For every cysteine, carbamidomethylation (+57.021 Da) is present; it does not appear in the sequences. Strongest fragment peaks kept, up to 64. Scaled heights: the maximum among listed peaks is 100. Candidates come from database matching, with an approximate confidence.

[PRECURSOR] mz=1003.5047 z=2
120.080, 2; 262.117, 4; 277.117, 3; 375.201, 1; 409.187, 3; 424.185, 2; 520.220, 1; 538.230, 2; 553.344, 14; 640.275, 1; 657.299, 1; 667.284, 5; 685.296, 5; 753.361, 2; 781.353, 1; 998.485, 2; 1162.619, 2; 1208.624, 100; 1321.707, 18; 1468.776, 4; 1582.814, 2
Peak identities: 1208.624 = y11 | 1321.707 = y12 | 553.344 = y5 | 667.284 = b5-H2O | 685.296 = b5 | 1468.776 = y13 | 262.117 = internal FN | 409.187 = internal FFN | 277.117 = b2 | 538.230 = b4 | 998.485 = y9 | 120.080 = immonium F | 1582.814 = y14 | 424.185 = b3 | 781.353 = b6-NH3 | 657.299 = a5 | 375.201 = internal NFL | 520.220 = b4-H2O
Match: EFFNFLPLSS[Formyl]QDPAPIR
P(correct): 20%
Not ruled out: EFFNFLPLS[Formyl]SQDPAPIR, probability 20%
Observed mass: 2004.995 Da

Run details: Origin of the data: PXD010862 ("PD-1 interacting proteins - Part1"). The sample analysed here came from Mus musculus. Sample details: material: CD4+ effector T cells; extract: Strep-Tactin affinity purification of PD-1 complexes. Protease for the digest: trypsin. Data acquired on Orbitrap Fusion Lumos. Where isotope peaks gave a fragment's charge, it was converted to its singly charged m/z.